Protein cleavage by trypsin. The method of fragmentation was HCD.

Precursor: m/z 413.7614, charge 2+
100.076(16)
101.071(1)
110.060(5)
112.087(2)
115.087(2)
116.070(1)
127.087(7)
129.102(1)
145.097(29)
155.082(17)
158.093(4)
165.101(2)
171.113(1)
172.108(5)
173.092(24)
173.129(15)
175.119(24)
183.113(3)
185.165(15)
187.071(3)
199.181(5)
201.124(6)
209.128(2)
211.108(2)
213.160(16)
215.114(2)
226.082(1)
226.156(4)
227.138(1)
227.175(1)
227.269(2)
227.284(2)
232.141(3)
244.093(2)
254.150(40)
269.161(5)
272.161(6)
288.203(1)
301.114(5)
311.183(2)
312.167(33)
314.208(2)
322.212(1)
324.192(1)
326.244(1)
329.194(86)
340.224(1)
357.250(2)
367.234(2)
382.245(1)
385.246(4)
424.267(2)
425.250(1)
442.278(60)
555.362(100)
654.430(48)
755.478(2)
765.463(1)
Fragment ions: imm R-NH3 at 112.087, a2 at 145.097, b2-H2O at 155.082, y1-NH3 at 158.093, b2 at 173.092, int. TV-CO at 173.129, y1 at 175.119, int. TV-H2O at 183.113, int. VL-CO at 185.165, int. LI-CO at 199.181, int. TV at 201.124, int. VL at 213.160, y2-NH3 at 215.114, int. LI at 227.175, y2 at 232.141, b3-H2O at 254.150, b3 at 272.161, y3-H2O at 311.183, y3-NH3 at 312.167, int. TVL at 314.208, int. VLI at 326.244, y3 at 329.194, a4 at 357.250, b4-H2O at 367.234, b4 at 385.246, y4-H2O at 424.267, y4-NH3 at 425.250, y4 at 442.278, y5 at 555.362, y6 at 654.430, y7 at 755.478
Matches:
- ATVLIPGR | 99%
Modifications: none
Chemical formula: C37H67N11O10
Calculated mass: 825.5072 Da
Bonds covered: 7 of 7
Neutral mass: 825.508 Da
Termini: one end was not made by the enzyme